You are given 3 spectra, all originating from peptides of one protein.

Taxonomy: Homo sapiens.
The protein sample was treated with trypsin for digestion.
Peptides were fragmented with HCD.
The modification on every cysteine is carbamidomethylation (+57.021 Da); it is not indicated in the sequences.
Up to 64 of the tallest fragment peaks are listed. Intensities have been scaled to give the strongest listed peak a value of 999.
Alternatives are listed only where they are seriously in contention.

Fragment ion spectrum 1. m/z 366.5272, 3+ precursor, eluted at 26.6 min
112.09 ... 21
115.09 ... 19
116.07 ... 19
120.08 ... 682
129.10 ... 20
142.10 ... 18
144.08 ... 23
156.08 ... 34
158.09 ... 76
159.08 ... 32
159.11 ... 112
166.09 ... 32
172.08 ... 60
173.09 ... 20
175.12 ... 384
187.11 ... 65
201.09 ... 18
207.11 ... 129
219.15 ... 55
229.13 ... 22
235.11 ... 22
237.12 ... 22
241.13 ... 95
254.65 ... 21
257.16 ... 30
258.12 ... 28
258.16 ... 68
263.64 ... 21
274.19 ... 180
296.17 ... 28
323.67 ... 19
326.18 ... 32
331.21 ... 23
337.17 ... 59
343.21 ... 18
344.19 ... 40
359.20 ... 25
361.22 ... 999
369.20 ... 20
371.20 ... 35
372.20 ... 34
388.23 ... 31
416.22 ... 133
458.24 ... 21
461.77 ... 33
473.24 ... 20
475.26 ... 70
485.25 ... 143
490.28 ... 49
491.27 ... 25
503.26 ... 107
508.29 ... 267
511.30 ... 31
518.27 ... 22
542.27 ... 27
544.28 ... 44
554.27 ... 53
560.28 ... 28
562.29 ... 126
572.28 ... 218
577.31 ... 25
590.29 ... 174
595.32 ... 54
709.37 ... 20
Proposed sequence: TRTGSSFSVR
Conf.: secure, 99%
Ions assigned: [(112.09, "imm. R-NH3"), (120.08, "imm. F"), (158.09, "y1-NH3"), (159.08, "int TG"), (159.11, "int SV-CO"), (175.12, "y1"), (187.11, "int SV"), (207.11, "int SF-CO"), (235.11, "int SF"), (241.13, "b2-NH3"), (254.65, "y4(2+)"), (257.16, "y2-NH3"), (258.16, "b2"), (274.19, "y2"), (331.21, "a3"), (343.21, "y3-H2O"), (344.19, "y3-NH3"), (359.20, "b3"), (361.22, "y3"), (388.23, "a4"), (416.22, "b4"), (475.26, "a5"), (485.25, "b5-H2O"), (490.28, "y4-H2O"), (503.26, "b5"), (508.29, "y4"), (562.29, "a6"), (572.28, "b6-H2O"), (577.31, "y5-H2O"), (590.29, "b6"), (595.32, "y5")]

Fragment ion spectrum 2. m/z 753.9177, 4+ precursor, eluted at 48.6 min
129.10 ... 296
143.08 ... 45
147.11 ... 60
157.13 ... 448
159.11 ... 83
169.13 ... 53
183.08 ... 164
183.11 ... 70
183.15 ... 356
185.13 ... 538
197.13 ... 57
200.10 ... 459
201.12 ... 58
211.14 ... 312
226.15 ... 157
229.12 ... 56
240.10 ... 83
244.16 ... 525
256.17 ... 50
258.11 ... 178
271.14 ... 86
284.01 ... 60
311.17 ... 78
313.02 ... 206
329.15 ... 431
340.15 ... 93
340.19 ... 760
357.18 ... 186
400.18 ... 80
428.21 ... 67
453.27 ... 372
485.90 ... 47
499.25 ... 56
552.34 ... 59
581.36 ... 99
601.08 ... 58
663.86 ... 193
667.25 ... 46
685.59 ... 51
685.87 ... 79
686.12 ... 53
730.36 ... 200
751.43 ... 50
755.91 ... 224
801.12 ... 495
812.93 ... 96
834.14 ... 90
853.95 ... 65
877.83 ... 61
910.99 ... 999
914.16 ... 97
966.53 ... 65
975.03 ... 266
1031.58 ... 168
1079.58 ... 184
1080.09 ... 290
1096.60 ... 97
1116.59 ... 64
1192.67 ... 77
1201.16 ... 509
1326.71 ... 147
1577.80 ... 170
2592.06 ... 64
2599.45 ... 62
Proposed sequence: IAAQEVPIEIKPVNPSPLSQLQRMEPK
Conf.: secure, 99%
Ions assigned: [(129.10, "y1-H2O"), (143.08, "int AA"), (147.11, "y1"), (157.13, "a2"), (169.13, "int VP-CO"), (183.11, "int LS-H2O"), (183.15, "int PI-CO"), (185.13, "b2"), (197.13, "int VP"), (200.10, "int AQ"), (201.12, "int LS"), (211.14, "int PI"), (226.15, "y2-H2O"), (229.12, "int EV"), (240.10, "int QE-H2O"), (244.16, "y2"), (256.17, "b3"), (258.11, "int QE"), (271.14, "int AAQ"), (311.17, "int PVN"), (329.15, "int AQE"), (340.19, "int PIE"), (357.18, "int QEV"), (400.18, "int AAQE"), (428.21, "int AQEV"), (581.36, "int PIEIK"), (663.86, "y11(2+)"), (755.91, "y13(2+)"), (801.12, "y21(3+)"), (812.93, "y14(2+)"), (834.14, "y22(3+)"), (853.95, "y15-NH3(2+)"), (910.99, "y16(2+)"), (966.53, "y17-NH3(2+)"), (975.03, "y17(2+)"), (1031.58, "y18(2+)"), (1116.59, "y9"), (1192.67, "y21-NH3(2+)"), (1201.16, "y21(2+)"), (1326.71, "y11")]

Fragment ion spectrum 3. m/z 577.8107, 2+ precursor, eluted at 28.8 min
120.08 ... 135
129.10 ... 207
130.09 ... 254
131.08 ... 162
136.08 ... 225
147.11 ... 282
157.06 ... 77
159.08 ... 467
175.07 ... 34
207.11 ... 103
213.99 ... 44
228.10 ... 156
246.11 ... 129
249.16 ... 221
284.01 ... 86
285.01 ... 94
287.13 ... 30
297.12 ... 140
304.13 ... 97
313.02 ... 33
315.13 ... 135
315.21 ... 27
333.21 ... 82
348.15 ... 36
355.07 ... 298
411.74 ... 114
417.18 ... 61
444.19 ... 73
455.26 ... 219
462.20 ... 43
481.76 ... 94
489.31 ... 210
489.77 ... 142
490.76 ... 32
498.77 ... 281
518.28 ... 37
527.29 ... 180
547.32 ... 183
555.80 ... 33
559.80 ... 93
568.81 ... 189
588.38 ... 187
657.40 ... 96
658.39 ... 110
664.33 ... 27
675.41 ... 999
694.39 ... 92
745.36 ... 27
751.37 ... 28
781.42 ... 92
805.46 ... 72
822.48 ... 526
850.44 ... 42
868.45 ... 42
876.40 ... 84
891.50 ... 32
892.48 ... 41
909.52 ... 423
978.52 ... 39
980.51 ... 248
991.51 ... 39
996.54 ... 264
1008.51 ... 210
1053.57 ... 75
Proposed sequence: TGSSFSVRSVK
Conf.: secure, 99%
Ions assigned: [(120.08, "imm. F"), (129.10, "y1-H2O"), (130.09, "y1-NH3"), (131.08, "a2"), (147.11, "y1"), (157.06, "int SS-H2O"), (159.08, "b2"), (175.07, "int SS"), (228.10, "b3-H2O"), (246.11, "b3"), (315.13, "b4-H2O"), (333.21, "y3"), (411.74, "y7(2+)"), (455.26, "y8(2+)"), (462.20, "b5-H2O"), (489.31, "y4"), (489.77, "y9-H2O(2+)"), (498.77, "y9(2+)"), (518.28, "y10-H2O(2+)"), (527.29, "y10(2+)"), (568.81, "parent-H2O(2+)"), (588.38, "y5"), (657.40, "y6-H2O"), (658.39, "y6-NH3"), (675.41, "y6"), (805.46, "y7-NH3"), (822.48, "y7"), (891.50, "y8-H2O"), (892.48, "y8-NH3"), (909.52, "y8"), (980.51, "a10"), (996.54, "y9"), (1008.51, "b10"), (1053.57, "y10")]

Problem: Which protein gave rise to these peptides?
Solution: Acyl-coenzyme A thioesterase 8 (ACOT8, O14734).

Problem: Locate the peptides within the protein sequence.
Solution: TRTGSSFSVR (101-110), TGSSFSVRSVK (103-113), IAAQEVPIEIKPVNPSPLSQLQRMEPK (178-204).

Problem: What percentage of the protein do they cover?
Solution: Sequence coverage is 13% (40 of 319 residues).